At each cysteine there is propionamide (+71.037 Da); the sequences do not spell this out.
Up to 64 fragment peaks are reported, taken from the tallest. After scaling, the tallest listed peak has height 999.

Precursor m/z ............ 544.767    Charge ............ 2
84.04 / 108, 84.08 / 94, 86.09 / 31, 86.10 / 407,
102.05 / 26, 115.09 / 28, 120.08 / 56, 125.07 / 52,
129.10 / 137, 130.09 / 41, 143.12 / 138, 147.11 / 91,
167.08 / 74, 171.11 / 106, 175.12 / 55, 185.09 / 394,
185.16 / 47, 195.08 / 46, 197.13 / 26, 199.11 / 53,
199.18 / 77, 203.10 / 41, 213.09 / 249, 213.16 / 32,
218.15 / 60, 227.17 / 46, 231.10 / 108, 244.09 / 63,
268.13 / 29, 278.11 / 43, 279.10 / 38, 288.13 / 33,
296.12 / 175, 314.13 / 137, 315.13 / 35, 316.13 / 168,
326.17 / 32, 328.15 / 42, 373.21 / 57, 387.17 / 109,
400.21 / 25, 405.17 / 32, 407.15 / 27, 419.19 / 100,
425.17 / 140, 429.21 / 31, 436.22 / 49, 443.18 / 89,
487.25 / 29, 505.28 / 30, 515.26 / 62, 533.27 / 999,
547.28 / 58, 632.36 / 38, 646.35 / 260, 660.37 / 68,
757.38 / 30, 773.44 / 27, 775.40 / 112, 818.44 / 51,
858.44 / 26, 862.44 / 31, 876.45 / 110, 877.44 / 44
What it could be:
1) DPTEIPW[Dioxidation]AK	high
Modified residues: dioxidation on W7; Elemental formula: C49H73N11O17; Monoisotopic mass: 1087.5186 Da; Bond coverage: 8 of 8; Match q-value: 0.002; Order not shown by the fragments: none
Marked peaks: 84.04 is imm(E-18); 84.08 is imm(K-17); 86.10 is imm(L/I); 102.05 is imm(E); 129.10 is y(1)-18; 130.09 is y(1)-17; 147.11 is y(1); 171.11 is PT-28 internal; 185.09 is a(2); 195.08 is b(2)-18; 199.11 is PT internal; 203.10 is TE-28 internal; 213.09 is b(2); 218.15 is y(2); 231.10 is TE internal; 288.13 is PW[Dioxidation]-28 internal; 296.12 is b(3)-18; 314.13 is b(3); 316.13 is PW[Dioxidation] internal; 328.15 is PTE internal; 387.17 is PW[Dioxidation]A internal; 419.19 is y(3)-17; 425.17 is b(4)-18; 429.21 is IPW[Dioxidation] internal; 436.22 is y(3); 443.18 is b(4); 487.25 is y(8)(2+); 515.26 is y(4)-18; 533.27 is y(4); 646.35 is y(5); 775.40 is y(6); 858.44 is y(7)-18; 876.45 is y(7)

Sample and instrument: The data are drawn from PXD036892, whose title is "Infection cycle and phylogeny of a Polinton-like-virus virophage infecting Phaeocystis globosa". Conditions of this sample: method: Q Exactive HF. Digestion of the proteins employed trypsin. Fragmentation was done with HCD.